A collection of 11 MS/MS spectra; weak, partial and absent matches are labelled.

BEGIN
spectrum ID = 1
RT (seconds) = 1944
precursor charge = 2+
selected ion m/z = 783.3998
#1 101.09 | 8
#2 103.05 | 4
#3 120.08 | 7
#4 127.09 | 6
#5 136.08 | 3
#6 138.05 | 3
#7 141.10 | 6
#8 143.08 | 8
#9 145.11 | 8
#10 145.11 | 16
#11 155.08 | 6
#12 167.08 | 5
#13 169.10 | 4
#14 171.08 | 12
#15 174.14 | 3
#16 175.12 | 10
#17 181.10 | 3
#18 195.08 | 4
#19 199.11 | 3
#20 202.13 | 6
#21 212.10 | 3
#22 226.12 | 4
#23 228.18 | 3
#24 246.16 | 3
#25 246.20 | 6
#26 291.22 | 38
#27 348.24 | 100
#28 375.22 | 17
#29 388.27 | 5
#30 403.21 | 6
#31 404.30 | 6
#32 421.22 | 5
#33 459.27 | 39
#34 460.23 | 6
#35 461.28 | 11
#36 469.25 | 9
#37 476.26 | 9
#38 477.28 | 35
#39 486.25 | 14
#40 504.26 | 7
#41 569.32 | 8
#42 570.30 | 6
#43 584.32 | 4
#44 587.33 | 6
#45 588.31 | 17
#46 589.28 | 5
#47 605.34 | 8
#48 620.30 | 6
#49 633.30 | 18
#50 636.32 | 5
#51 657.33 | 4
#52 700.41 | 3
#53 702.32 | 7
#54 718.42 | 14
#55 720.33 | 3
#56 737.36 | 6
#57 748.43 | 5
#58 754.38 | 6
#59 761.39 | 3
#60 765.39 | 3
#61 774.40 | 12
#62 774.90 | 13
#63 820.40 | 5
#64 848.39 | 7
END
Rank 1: (+144.10)-E(-18.01)FTESQLQEGK(+144.10)
Match confidence: about even, 60%
Could also be: (+144.10)-EFT(-18.01)ESQLQEGK(+144.10), less likely, 25%; anything else, less likely, 15%
Protein: Transgelin (TAGLN, Q01995); Position in protein: 162-172
Explained peaks for the first candidate: 291.22 (y1) | 348.24 (y2) | 477.28 (y3) | 605.34 (y4) | 718.42 (y5) | 403.21 (b2) | 504.26 (b3) | 633.30 (b4) | 720.33 (b5) | 848.39 (b6) | 459.27 (y3-H2O) | 587.33 (y4-H2O) | 588.31 (y4-NH3) | 700.41 (y5-H2O) | 486.25 (b3-H2O) | 702.32 (b5-H2O) | 375.22 (a2) | 476.26 (a3) | 820.40 (a6) | 774.40 (prec-H2O++) | 774.90 (prec-NH3++) | 120.08 (Imm-F)

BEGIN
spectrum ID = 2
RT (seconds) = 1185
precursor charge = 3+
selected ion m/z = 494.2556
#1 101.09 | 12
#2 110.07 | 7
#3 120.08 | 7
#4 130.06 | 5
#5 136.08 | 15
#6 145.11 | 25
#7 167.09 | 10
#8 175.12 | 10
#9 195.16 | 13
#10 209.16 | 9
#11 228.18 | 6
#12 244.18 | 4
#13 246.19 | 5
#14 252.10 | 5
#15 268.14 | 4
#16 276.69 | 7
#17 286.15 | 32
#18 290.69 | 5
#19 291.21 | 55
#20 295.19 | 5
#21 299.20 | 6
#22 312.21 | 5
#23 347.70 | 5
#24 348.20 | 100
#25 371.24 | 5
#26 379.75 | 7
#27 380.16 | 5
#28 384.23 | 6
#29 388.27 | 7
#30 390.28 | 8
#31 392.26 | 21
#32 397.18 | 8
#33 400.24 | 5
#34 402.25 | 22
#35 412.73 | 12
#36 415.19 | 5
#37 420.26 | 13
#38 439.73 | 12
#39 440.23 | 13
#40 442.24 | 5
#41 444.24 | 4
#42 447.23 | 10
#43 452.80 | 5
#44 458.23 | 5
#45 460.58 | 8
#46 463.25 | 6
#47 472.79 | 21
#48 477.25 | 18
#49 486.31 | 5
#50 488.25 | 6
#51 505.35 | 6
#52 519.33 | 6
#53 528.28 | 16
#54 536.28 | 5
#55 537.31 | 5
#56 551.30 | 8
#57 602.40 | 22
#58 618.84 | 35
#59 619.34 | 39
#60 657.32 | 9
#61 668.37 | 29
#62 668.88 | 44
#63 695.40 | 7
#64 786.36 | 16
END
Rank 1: (+144.10)-K(+144.10)YDEELEE(-18.01)R
Match confidence: highly likely, 85%
Could also be: anything else, less likely, 15%
Protein: Transgelin (TAGLN, Q01995); Position in protein: 21-29
Explained peaks: 175.12 (y1) | 286.15 (y2) | 415.19 (y3) | 528.28 (y4) | 657.32 (y5) | 786.36 (y6) | 209.16 (b1++) | 290.69 (b2++) | 695.40 (b3) | 348.20 (b3++) | 412.73 (b4++) | 477.25 (b5++) | 268.14 (y2-H2O) | 397.18 (y3-H2O) | 488.25 (prec-H2O+++) | 136.08 (Imm-Y) | 145.11 (tag ion)

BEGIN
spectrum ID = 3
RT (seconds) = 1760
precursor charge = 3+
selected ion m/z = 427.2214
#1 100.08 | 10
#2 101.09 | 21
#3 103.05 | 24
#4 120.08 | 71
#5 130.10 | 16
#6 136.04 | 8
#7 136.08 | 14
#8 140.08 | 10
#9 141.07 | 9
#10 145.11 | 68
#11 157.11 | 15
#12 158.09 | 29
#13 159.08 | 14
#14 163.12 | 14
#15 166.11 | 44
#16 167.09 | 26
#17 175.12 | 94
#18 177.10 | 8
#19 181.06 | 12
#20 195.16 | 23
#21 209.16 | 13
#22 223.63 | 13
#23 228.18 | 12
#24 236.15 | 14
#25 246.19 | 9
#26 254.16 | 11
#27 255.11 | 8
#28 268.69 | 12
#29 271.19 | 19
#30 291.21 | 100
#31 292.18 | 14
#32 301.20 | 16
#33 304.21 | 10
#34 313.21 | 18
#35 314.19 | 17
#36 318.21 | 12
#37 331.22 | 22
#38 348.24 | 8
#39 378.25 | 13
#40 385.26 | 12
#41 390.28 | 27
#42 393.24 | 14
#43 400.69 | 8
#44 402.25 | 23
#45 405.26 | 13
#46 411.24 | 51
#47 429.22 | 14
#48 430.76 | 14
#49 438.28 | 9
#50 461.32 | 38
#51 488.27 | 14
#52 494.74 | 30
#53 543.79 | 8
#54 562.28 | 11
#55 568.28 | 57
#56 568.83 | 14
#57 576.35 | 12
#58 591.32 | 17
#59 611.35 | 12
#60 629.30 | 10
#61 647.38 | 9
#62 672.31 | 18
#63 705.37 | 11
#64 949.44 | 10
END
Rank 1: (+144.10)-FLE(+57.02)NEDRR
Match confidence: highly likely, 90%
Could also be: none in contention
Protein: Alpha-1-antitrypsin (SERPINA1, P01009); Position in protein: 299-306
Explained peaks: 175.12 (y1) | 331.22 (y2) | 166.11 (y2++) | 223.63 (y3++) | 494.74 (y7++) | 292.18 (b1) | 405.26 (b2) | 591.32 (b3) | 705.37 (b4) | 949.44 (b6) | 157.11 (y1-H2O) | 158.09 (y1-NH3) | 313.21 (y2-H2O) | 314.19 (y2-NH3) | 429.22 (y3-NH3) | 672.31 (y5-NH3) | 120.08 (Imm-F) | 145.11 (tag ion)

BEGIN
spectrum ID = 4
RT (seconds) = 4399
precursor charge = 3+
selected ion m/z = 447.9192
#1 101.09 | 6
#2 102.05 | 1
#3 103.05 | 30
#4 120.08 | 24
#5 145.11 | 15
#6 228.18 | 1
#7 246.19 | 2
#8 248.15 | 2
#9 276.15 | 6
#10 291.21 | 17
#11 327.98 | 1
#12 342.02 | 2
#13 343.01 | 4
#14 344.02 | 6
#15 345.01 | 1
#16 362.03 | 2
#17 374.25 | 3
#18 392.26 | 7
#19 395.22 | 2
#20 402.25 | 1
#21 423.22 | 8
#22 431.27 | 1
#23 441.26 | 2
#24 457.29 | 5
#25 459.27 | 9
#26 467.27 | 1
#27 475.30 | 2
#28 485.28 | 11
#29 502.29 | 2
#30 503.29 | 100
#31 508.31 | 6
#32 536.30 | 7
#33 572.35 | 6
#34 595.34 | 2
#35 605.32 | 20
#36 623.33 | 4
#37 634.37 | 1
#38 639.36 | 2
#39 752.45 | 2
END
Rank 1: (+144.10)-MFLSFPT(-18.01)TK(+144.10)
Match confidence: more likely than not, 80%
Could also be: (+144.10)-MFLSFPTT(-18.01)K(+144.10), less likely, 10%
Explained peaks for the first candidate: 291.21 (y1) | 392.26 (y2) | 475.30 (y3) | 572.35 (y4) | 276.15 (b1) | 423.22 (b2) | 536.30 (b3) | 623.33 (b4) | 374.25 (y2-H2O) | 457.29 (y3-H2O) | 605.32 (b4-H2O) | 248.15 (a1) | 395.22 (a2) | 508.31 (a3) | 595.34 (a4) | 120.08 (Imm-F) | 145.11 (tag ion)

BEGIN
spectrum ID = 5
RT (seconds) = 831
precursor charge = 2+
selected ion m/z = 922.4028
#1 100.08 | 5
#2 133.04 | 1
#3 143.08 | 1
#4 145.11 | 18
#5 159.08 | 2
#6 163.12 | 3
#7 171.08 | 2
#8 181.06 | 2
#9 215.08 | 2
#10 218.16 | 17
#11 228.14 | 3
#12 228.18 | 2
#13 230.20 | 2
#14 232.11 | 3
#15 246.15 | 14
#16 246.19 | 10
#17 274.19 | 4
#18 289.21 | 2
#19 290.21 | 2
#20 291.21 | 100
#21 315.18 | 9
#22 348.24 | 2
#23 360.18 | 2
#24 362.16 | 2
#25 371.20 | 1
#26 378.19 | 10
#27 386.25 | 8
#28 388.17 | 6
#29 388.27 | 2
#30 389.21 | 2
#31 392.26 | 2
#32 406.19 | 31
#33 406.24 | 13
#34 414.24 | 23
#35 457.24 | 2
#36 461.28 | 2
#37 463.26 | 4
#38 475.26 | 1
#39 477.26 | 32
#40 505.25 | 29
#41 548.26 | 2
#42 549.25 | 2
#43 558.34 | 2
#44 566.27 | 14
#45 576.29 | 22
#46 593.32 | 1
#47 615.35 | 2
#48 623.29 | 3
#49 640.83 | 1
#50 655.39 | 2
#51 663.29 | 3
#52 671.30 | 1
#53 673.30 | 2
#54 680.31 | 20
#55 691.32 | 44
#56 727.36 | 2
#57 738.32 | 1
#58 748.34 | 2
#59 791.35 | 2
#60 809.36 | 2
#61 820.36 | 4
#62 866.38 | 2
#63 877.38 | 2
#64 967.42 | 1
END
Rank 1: (+144.10)-TC(+57.02)VADE(+57.02)SAENC(+57.02)DK(+144.10)
Match confidence: more likely than not, 70%
Could also be: anything else, less likely, 30%
Explained peaks: 291.21 (y1) | 406.24 (y2) | 566.27 (y3) | 680.31 (y4) | 809.36 (y5) | 967.42 (y7) | 246.15 (b1) | 406.19 (b2) | 505.25 (b3) | 576.29 (b4) | 691.32 (b5) | 877.38 (b6) | 274.19 (y1-NH3) | 389.21 (y2-NH3) | 548.26 (y3-H2O) | 549.25 (y3-NH3) | 663.29 (y4-NH3) | 791.35 (y5-H2O) | 388.17 (b2-H2O) | 673.30 (b5-H2O) | 218.16 (a1) | 378.19 (a2) | 477.26 (a3) | 159.08 (internal SA) | 133.04 (Imm-C(cam))

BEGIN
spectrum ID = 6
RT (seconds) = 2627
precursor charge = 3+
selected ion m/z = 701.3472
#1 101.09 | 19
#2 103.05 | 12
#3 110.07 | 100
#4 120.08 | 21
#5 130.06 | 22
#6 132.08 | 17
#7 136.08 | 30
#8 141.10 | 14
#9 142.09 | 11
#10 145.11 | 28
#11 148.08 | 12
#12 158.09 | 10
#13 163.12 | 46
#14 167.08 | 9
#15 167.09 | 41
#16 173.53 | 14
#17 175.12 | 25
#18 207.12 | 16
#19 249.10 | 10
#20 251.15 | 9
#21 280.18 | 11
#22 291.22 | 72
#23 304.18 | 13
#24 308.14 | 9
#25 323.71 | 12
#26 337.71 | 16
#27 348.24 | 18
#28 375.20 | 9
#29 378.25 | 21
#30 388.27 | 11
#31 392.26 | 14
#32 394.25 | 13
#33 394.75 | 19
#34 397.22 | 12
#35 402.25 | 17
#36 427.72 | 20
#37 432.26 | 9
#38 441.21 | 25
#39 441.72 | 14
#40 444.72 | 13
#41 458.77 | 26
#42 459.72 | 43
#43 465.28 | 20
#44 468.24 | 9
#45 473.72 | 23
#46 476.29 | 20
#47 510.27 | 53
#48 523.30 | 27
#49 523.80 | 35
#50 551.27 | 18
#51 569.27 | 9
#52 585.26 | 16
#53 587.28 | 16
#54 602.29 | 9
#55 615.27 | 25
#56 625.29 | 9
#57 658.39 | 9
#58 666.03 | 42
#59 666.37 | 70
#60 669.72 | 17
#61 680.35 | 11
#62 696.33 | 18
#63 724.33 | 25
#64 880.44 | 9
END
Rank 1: (+144.10)-H(+57.02)EM(+15.99)PPHIYAIADTAYR
Match confidence: about even, 55%
Could also be: (+144.10)-HE(+57.02)M(+15.99)PPHIYAIADTAYR, less likely, 20%; anything else, less likely, 25%
Explained peaks for the first candidate: 175.12 (y1) | 510.27 (y4) | 625.29 (y5) | 696.33 (y6) | 880.44 (y8) | 468.24 (b2) | 615.27 (b3) | 308.14 (b3++) | 473.72 (b6++) | 158.09 (y1-NH3) | 551.27 (b3-CH4SO) | 587.28 (a3) | 110.07 (Imm-H) | 136.08 (Imm-Y) | 145.11 (tag ion)

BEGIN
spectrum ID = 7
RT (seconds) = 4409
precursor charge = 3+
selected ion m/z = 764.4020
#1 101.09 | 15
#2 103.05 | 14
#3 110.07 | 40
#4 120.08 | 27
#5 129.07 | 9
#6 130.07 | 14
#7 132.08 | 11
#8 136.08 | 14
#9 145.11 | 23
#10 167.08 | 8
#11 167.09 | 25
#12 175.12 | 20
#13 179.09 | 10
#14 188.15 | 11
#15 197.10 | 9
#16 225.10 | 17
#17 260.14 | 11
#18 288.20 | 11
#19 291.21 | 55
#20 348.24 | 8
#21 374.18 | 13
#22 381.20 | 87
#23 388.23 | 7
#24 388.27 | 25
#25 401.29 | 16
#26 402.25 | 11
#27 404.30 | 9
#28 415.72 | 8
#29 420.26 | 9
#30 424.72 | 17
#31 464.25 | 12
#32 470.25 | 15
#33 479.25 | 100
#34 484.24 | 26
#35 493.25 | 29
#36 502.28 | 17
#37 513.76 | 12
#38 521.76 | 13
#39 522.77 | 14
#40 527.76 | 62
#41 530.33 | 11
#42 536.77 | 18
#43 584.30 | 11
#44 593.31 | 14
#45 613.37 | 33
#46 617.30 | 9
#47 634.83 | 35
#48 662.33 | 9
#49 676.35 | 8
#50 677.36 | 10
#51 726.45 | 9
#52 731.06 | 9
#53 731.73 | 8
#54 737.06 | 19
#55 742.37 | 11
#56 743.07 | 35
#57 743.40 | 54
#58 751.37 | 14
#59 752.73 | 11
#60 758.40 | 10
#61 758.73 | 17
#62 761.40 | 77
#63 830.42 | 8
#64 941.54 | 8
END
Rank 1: (+144.10)-N(+0.98)NK(+144.10)DSHSLTTNIM(+15.99)EILR
Match confidence: highly likely, 90%
Could also be: (+144.10)-NN(+0.98)K(+144.10)DSHSLTTNIM(+15.99)EILR, less likely, 10%
Protein: Fibrinogen alpha chain (FGA, P02671); Position in protein: 98-114
Explained peaks for the first candidate: 175.12 (y1) | 288.20 (y2) | 401.29 (y3) | 530.33 (y4) | 677.36 (y5) | 260.14 (b1) | 374.18 (b2) | 761.40 (b4) | 381.20 (b4++) | 424.72 (b5++) | 493.25 (b6++) | 536.77 (b7++) | 593.31 (b8++) | 751.37 (b11++) | 613.37 (y5-CH4SO) | 726.45 (y6-CH4SO) | 941.54 (y8-CH4SO) | 830.42 (b5-H2O) | 415.72 (b5-H2O++) | 484.24 (b6-H2O++) | 527.76 (b7-H2O++) | 584.30 (b8-H2O++) | 634.83 (b9-H2O++) | 742.37 (b11-H2O++) | 743.07 (prec-CH4SO+++) | 758.40 (prec-H2O+++) | 758.73 (prec-NH3+++) | 197.10 (internal SH-CO) | 225.10 (internal SH) | 388.23 (internal K(+144.10)D) | 502.28 (internal NK(+144.10)D) | 110.07 (Imm-H) | 145.11 (tag ion) | 743.40 (prec-CH4SO+++ M+1)

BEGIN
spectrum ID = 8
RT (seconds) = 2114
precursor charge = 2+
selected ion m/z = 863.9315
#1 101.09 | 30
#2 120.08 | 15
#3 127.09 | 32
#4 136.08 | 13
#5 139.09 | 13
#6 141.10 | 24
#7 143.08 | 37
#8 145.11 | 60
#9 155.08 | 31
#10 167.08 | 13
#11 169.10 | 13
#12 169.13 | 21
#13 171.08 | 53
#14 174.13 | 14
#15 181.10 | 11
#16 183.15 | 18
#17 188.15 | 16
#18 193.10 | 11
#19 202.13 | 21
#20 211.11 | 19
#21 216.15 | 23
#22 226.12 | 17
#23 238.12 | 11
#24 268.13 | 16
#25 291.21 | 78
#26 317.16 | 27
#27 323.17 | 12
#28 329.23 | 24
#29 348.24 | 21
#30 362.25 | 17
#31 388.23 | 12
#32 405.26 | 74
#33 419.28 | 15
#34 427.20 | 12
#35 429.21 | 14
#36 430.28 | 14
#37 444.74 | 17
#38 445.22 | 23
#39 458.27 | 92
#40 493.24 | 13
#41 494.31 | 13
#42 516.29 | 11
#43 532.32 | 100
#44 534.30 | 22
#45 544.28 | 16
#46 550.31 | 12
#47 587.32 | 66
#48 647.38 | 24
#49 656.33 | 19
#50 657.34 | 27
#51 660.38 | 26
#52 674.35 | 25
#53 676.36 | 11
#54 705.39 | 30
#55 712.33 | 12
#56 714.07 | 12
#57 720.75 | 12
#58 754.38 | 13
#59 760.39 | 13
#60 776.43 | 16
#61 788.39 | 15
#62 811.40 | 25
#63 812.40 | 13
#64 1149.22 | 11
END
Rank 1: (+144.10)-ALEESNYELE(+57.02)GK(+144.10)
Match confidence: less likely, 35%
Could also be: anything else, more likely than not, 65%
Explained peaks: 291.21 (y1) | 348.24 (y2) | 534.30 (y3) | 647.38 (y4) | 776.43 (y5) | 216.15 (b1) | 329.23 (b2) | 458.27 (b3) | 587.32 (b4) | 674.35 (b5) | 788.39 (b6) | 516.29 (y3-H2O) | 656.33 (b5-H2O) | 188.15 (a1) | 430.28 (a3) | 136.08 (Imm-Y) | 145.11 (tag ion)

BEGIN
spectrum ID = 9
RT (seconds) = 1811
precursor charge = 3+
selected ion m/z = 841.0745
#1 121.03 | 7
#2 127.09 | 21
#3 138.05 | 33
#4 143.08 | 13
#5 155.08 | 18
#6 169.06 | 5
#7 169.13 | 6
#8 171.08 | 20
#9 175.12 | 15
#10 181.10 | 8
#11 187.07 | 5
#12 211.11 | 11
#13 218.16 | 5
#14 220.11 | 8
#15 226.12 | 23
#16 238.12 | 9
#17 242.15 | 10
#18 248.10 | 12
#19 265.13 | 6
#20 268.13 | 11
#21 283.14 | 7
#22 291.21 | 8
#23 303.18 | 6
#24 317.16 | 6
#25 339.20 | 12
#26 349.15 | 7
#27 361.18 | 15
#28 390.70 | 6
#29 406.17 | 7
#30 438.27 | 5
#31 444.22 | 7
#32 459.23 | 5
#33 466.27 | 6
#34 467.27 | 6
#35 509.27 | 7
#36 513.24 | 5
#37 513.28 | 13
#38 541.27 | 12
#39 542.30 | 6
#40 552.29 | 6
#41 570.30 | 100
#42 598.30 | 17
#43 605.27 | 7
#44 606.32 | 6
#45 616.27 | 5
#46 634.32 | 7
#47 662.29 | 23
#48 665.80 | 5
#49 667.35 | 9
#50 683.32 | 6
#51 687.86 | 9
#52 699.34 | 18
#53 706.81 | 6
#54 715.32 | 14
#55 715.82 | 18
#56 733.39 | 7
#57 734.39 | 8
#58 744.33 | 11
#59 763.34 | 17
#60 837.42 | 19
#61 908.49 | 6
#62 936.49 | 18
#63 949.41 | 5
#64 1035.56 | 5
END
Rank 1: (+144.10)-TGPP(+15.99)GPP(+15.99)GVVGPQGPTGETGPM(+15.99)GER
Match confidence: about even, 40%
Could also be: (+144.10)-TGPP(+15.99)GPP(+15.99)GVVGPQGPTGETGP(+15.99)MGER, less likely, 30%; anything else, less likely, 30%
Explained peaks for the first candidate: 175.12 (y1) | 361.18 (y3) | 181.10 (y3++) | 605.27 (y5) | 662.29 (y6) | 763.34 (y7) | 949.41 (y9) | 715.32 (y14++) | 303.18 (b2) | 513.28 (b4) | 570.30 (b5) | 667.35 (b6) | 837.42 (b8) | 936.49 (b9) | 1035.56 (b10) | 444.22 (y4-CH4SO) | 541.27 (y5-CH4SO) | 598.30 (y6-CH4SO) | 699.34 (y7-CH4SO) | 683.32 (y14-CH4SO++) | 706.81 (y14-NH3++) | 552.29 (b5-H2O) | 218.16 (a1) | 542.30 (a5) | 908.49 (a9) | 268.13 (internal GPP(+15.99)) | 283.14 (internal GPQ) | 466.27 (internal PP(+15.99)GVV) | 715.82 (y14++ M+1)

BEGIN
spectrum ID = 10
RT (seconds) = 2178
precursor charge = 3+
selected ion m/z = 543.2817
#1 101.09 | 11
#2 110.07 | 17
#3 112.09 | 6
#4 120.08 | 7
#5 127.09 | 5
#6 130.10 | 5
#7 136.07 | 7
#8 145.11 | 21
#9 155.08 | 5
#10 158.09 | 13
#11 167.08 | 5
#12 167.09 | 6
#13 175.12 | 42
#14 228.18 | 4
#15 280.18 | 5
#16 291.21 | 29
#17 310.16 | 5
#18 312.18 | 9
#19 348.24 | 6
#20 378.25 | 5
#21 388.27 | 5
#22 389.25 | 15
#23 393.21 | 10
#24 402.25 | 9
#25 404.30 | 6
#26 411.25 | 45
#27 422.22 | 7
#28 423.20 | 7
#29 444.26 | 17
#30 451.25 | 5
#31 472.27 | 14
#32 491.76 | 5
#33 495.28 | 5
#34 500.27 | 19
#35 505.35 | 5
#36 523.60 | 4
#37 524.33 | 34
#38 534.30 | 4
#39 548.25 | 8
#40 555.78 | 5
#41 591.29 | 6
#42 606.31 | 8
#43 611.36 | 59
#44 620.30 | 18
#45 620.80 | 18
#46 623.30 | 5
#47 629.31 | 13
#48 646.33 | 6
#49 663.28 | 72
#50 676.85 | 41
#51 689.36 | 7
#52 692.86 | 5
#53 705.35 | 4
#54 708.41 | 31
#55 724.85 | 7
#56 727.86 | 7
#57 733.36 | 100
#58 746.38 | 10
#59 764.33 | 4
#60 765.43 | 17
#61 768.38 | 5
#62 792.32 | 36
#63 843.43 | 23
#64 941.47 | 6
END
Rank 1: (+144.10)-ME(-18.01)LERPGGNEITR
Match confidence: highly likely, 85%
Could also be: anything else, less likely, 15%
Protein: Fibrinogen alpha chain (FGA, P02671); Position in protein: 259-271
Explained peaks: 175.12 (y1) | 389.25 (y3) | 689.36 (y6) | 746.38 (y7) | 843.43 (y8) | 422.22 (y8++) | 500.27 (b3) | 629.31 (b4) | 393.21 (b5++) | 555.78 (b9++) | 620.30 (b10++) | 676.85 (b11++) | 158.09 (y1-NH3) | 491.76 (y9-NH3++) | 768.38 (b5-NH3) | 472.27 (a3) | 112.09 (Imm-R-NH3) | 145.11 (tag ion) | 620.80 (b10++ M+1)

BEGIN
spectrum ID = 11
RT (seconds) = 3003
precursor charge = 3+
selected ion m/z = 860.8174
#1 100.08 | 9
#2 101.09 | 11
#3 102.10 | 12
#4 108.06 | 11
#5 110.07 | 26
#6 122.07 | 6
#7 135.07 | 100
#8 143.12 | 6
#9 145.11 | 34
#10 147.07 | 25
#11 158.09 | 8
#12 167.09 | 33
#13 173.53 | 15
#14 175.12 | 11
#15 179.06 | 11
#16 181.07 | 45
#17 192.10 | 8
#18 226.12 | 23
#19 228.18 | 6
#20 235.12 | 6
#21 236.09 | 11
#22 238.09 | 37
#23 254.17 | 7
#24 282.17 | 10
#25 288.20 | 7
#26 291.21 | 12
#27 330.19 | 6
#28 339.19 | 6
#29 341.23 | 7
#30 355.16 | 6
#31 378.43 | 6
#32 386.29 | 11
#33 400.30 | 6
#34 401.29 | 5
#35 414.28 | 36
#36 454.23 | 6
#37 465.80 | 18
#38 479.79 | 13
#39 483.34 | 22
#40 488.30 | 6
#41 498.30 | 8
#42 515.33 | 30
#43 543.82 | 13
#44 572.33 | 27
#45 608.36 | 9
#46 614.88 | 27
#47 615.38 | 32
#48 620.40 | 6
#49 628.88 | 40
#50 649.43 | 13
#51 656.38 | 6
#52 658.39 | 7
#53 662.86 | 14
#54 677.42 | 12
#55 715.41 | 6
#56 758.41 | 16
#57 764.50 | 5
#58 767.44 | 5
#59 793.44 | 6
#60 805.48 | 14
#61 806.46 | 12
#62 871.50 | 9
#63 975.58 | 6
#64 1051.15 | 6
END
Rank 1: (+144.10)-HPIK(+144.10)H(+57.02)QGLPQEVLNENLLR
Match confidence: about even, 60%
Could also be: (+144.10)-H(+57.02)PIK(+144.10)HQGLPQEVLNENLLR, less likely, 10%; anything else, less likely, 30%
Explained peaks for the first candidate: 175.12 (y1) | 288.20 (y2) | 401.29 (y3) | 515.33 (y4) | 758.41 (y6) | 871.50 (y7) | 662.86 (y11++) | 282.17 (b1) | 764.50 (b4) | 479.79 (b5++) | 543.82 (b6++) | 572.33 (b7++) | 628.88 (b8++) | 158.09 (y1-NH3) | 498.30 (y4-NH3) | 254.17 (a1) | 355.16 (internal PQE) | 454.23 (internal PQEV) | 483.34 (internal PIK(+144.10)) | 677.42 (internal PIK(+144.10)H(+57.02)) | 805.48 (internal PIK(+144.10)H(+57.02)Q) | 110.07 (Imm-H)

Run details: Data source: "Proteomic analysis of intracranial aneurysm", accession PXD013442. The biological source of the sample is Homo sapiens. The study examines the proteomic basis of intracranial aneurysm formation, rupture and subsequent cerebral vasospasm. Pooled brain vessel tissue and serum from three patient subgroups with intracranial aneurysm and a control group without cerebrovascular disorder were compared by iTRAQ labelling, with each run holding all four groups. Sample details: material: brain vessel tissue; groups in itraq mix: control and three intracranial aneurysm subgroups (pooled). The protease here was trypsin. MS/MS on LTQ Orbitrap, fragmentation by HCD.